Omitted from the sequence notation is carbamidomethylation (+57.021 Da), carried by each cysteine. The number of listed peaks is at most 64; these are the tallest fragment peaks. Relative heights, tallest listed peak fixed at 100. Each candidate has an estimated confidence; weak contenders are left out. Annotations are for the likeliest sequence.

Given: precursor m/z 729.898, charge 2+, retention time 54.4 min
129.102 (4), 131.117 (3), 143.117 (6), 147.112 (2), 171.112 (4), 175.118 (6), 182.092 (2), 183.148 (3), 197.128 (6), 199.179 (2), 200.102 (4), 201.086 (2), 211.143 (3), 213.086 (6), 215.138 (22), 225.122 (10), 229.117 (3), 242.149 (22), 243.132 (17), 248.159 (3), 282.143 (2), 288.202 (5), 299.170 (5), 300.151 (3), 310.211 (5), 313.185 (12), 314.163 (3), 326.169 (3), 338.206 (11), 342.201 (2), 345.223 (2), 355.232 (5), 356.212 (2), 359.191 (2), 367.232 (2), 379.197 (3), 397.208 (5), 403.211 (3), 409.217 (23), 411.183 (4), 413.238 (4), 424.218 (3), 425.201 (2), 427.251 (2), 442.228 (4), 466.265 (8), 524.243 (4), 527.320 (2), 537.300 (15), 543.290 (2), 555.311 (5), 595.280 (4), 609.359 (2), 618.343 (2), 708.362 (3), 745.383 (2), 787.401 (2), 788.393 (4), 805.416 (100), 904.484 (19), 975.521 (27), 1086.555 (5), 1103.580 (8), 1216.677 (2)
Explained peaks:
175.118: y1
409.217: y3
524.243: y4
595.280: y5
708.362: y6
805.416: y7
403.211: y7 2+
904.484: y8
975.521: y9
1103.580: y10
243.132: b2
356.212: b3
555.311: b5
787.401: y7-H2O
788.393: y7-NH3
1086.555: y10-NH3
543.290: y10-H2O 2+
225.122: b2-H2O
338.206: b3-H2O
466.265: b4-H2O
537.300: b5-H2O
215.138: a2
143.117: internal AV-CO
171.112: internal AV
183.148: internal PL-CO
197.128: internal VP
200.102: internal QA
211.143: internal PL
242.149: internal LQ
299.170: internal QAV
300.151: internal LAD
310.211: internal VPL
313.185: internal LQA
355.232: internal LLQ
397.208: internal PLAD
Potential peptides:
- ELLQAVPLADSFR, probability 0.99
Chemical formula: C66H107N17O20; Calculated monoisotopic mass: 1457.7878 Da; Bonds covered: 10 of 12; From protein: DNA repair nuclease/redox regulator APEX1 (APEX1, P27695); Protein positions: 242-254; Neutral mass: 1457.781 Da

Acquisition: Sample origin: Homo sapiens. Precursor fragmentation: HCD.